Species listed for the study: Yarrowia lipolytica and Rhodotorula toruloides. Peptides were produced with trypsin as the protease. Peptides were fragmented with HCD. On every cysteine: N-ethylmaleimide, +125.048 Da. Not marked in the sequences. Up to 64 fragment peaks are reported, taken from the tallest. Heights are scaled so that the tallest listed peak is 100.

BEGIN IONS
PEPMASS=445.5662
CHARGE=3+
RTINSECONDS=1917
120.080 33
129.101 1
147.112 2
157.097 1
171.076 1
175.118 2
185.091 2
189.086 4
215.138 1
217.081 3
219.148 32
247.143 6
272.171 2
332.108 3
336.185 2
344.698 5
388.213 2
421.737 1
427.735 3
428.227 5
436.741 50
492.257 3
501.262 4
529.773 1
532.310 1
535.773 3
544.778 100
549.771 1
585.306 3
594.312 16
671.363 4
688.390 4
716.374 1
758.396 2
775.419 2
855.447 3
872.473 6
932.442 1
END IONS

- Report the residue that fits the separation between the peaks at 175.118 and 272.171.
  Delta = 97.053; match: proline (P) (residue mass 97.053).

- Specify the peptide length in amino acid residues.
  A total of 11 residues.

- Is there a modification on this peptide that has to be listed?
  The answer is no.

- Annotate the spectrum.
  120.080 → imm. F
157.097 → internal PS-CO
175.118 → y1
185.091 → internal PS
189.086 → internal SE-CO
217.081 → internal SE
219.148 → a2
247.143 → b2
272.171 → y2
336.185 → y5-NH3²⁺
344.698 → y5²⁺
388.213 → y6²⁺
427.735 → y7-H2O²⁺
428.227 → y7-NH3²⁺
436.741 → y7²⁺
492.257 → y8-H2O²⁺
501.262 → y8²⁺
535.773 → y9-H2O²⁺
544.778 → y9²⁺
585.306 → y10-H2O²⁺
594.312 → y10²⁺
671.363 → y5-NH3
688.390 → y5
758.396 → y6-NH3
775.419 → y6
855.447 → y7-NH3
872.473 → y7

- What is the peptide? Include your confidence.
  FVSEPSPYRPR
ID confidence: near certain
Other candidates: none close

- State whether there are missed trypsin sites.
  Count: 0.

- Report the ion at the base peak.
  m/z 544.778 is y9²⁺: the last 9 residues (SEPSPYRPR), charge 2+.

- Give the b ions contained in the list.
  b2.

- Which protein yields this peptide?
  Inositolphosphorylceramide synthase subunit Kei1-domain containing protein (AAT19DRAFT_8747, A0A2T0AI59, Rhodotorula toruloides), residues 305 to 315; the same sequence is also encoded elsewhere (other genes: 3).